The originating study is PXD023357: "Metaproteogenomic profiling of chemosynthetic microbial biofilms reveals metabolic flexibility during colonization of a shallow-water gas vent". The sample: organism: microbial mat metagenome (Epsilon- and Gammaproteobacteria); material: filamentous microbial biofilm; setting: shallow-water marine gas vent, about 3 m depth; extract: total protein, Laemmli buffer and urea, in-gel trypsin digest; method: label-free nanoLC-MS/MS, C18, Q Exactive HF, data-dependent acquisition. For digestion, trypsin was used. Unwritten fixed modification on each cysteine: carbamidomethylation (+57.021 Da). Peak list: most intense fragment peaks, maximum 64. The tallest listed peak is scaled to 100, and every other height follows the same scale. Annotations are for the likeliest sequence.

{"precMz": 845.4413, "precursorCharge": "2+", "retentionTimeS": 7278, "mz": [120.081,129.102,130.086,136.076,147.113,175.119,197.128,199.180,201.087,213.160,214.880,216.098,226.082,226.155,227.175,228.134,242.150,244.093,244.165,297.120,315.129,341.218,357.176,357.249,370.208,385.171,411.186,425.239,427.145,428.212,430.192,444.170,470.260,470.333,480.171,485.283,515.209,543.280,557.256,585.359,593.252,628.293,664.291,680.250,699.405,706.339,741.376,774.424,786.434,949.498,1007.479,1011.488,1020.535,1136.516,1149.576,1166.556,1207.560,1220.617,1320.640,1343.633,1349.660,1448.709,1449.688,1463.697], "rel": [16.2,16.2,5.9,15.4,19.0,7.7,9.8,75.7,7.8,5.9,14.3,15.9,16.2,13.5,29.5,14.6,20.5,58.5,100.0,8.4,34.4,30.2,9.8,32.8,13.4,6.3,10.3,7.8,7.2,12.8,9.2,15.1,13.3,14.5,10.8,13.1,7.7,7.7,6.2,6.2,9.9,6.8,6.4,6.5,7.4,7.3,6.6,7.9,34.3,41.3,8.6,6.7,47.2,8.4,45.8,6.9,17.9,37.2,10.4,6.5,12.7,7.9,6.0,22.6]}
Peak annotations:
129.102 → y_1-H2O
130.086 → y_1-NH3
136.076 → Imm-Y
147.113 → y_1
199.180 → a_2
201.087 → internal EA
216.098 → internal NE-CO
226.082 → internal NE-H2O
226.155 → y_2-H2O
227.175 → b_2
228.134 → internal IN
244.093 → internal NE
244.165 → y_2
297.120 → internal NEA-H2O
315.129 → internal NEA
341.218 → b_3
357.176 → internal INE
357.249 → y_3
428.212 → internal INEA
430.192 → internal SNDI
444.170 → internal NEAE
470.260 → b_4
470.333 → y_4
480.171 → internal YSND
585.359 → y_5
699.405 → y_6
741.376 → b_7
786.434 → y_7
949.498 → y_8
1020.535 → y_9
1149.576 → y_10
1220.617 → y_11
1349.660 → y_12
1463.697 → y_13
Possible sequences:
- LINEAEAYSNDILPK (0.99)
Mods: none
Elemental formula: C75H120N18O26
Calculated monoisotopic mass: 1688.8621 Da
Intensity explained: 75%
Backbone bonds with an ion: 13 of 14
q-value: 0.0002
Order not shown by the fragments: none